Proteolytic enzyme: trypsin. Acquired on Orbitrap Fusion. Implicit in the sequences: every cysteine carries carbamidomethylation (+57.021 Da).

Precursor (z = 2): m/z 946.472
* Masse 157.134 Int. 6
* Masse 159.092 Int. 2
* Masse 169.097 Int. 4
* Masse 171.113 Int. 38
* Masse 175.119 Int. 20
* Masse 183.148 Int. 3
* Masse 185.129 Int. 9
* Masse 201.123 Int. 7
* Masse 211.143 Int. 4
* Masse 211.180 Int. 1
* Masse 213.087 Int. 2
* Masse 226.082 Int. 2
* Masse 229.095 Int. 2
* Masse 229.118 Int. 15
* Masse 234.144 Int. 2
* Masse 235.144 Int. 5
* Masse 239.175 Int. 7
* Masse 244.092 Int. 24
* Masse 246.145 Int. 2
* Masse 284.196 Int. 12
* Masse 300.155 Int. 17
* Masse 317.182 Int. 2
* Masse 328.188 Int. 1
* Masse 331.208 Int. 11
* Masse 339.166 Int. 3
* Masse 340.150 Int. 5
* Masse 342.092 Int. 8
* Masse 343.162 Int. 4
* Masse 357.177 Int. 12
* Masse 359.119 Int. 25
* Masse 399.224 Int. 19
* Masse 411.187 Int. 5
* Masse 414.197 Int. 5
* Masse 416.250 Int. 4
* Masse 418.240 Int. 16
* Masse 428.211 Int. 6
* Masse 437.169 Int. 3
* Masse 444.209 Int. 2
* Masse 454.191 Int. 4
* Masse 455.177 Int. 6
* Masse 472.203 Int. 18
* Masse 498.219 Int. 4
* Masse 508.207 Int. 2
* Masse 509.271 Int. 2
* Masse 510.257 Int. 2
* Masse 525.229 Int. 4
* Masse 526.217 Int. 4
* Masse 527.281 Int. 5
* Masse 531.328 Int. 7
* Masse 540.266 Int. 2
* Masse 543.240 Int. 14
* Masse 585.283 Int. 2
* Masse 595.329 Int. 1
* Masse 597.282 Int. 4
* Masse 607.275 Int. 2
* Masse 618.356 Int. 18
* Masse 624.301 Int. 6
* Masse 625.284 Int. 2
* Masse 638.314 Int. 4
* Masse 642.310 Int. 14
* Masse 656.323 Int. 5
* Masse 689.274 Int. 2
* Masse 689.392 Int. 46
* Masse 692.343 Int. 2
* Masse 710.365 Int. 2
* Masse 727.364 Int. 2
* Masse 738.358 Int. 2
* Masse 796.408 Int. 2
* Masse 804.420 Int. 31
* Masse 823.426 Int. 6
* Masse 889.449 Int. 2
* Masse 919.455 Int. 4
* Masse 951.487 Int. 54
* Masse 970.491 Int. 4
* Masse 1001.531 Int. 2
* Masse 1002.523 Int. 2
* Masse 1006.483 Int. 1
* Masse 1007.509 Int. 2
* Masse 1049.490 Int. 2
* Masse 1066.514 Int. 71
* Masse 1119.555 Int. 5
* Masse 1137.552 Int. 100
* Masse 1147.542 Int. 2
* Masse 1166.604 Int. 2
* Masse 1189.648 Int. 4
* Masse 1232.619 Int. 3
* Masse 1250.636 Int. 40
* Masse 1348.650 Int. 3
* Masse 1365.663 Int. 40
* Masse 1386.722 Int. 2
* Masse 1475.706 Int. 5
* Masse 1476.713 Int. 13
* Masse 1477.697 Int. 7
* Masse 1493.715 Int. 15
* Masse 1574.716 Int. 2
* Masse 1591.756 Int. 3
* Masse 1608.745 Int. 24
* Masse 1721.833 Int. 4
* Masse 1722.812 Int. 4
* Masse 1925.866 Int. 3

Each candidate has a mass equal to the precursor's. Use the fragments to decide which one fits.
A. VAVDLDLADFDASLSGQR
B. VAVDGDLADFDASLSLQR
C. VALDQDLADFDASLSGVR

C.

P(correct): 99%
Annotation: 157.13 is internal AL-CO, 171.11 is b2, 175.12 is y1, 185.13 is internal AL, 201.12 is internal SL, 229.12 is internal LD, 244.09 is internal DQ, 284.20 is b3, 300.16 is internal ALD, 331.21 is y3, 357.18 is internal LDQ, 359.12 is internal DQD, 399.22 is b4, 418.24 is y4, 428.21 is internal ALDQ, 472.20 is internal LDQD, 509.27 is b5-H2O, 510.26 is b5-NH3, 527.28 is b5, 531.33 is y5, 618.36 is y6, 624.30 is b6-H2O, 625.28 is b6-NH3, 642.31 is b6, 689.39 is y7, 804.42 is y8, 951.49 is y9, 1049.49 is y10-NH3, 1066.51 is y10, 1137.55 is y11, 1232.62 is y12-H2O, 1250.64 is y12, 1365.66 is y13, 1475.71 is y14-H2O, 1493.72 is y14, 1608.75 is y15, 1721.83 is y16